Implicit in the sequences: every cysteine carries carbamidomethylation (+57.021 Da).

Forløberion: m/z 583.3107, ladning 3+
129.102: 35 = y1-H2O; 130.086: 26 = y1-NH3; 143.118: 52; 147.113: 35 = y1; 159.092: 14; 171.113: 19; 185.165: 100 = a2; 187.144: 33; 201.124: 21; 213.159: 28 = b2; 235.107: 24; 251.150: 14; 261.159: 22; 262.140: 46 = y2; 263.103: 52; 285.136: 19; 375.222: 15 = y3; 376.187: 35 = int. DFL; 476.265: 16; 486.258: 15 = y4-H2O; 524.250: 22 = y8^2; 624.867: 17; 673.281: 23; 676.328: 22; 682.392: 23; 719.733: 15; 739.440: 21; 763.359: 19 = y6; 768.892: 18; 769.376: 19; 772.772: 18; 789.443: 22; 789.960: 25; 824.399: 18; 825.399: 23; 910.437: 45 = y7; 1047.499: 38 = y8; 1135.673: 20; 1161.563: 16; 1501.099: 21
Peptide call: LVDFLLHFMQEIDK, 99%
Formula: C82H126N18O22S
Theoretical neutral mass: 1746.9015 Da
Precursor mass error: +5.0 ppm
Share of listed intensity explained: 43%
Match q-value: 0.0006
Neutral mass: 1746.910 Da
Order not shown by the fragments: L1-V2, D3-L6, M9-E11

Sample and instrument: Protease for the digest: trypsin. Which fragmentation method? HCD.